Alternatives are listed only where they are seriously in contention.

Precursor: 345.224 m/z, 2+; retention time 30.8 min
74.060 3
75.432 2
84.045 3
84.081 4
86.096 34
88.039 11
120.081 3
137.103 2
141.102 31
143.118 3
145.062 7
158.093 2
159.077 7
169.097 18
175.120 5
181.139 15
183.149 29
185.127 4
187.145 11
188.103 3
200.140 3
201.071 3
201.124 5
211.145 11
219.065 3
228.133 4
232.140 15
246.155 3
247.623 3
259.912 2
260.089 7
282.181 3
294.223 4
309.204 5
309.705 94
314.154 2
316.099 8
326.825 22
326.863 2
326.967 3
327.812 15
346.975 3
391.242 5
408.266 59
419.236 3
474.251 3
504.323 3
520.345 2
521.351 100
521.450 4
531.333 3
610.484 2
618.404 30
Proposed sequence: APLIGGR[+6.0201]
Confidence: tentative, 45%
Runners-up: APLLGGR[+6.0201] (tentative, 45%)
Marked peaks (top candidate): 181.14 y1 | 408.27 y4 | 521.35 y5 | 618.40 y6 | 309.71 y6^2+ | 169.10 b2 | 282.18 b3 | 391.24 y4-17 | 504.32 y5-17 | 141.10 a2 | 183.15 internal PL-28 | 211.15 internal PL | 228.13 internal IGG | 86.10 Imm-L/I

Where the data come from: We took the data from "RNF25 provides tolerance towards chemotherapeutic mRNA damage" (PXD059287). Organism: Homo sapiens. Experimental condition: strain: HAP1; material: cells; dose: 5 µM; time: 4 hours; extract: diGly (ubiquitin remnant) peptide enrichment. Proteolysis: trypsin. For these measurements the instrument was Q Exactive Plus and fragmentation was done by HCD.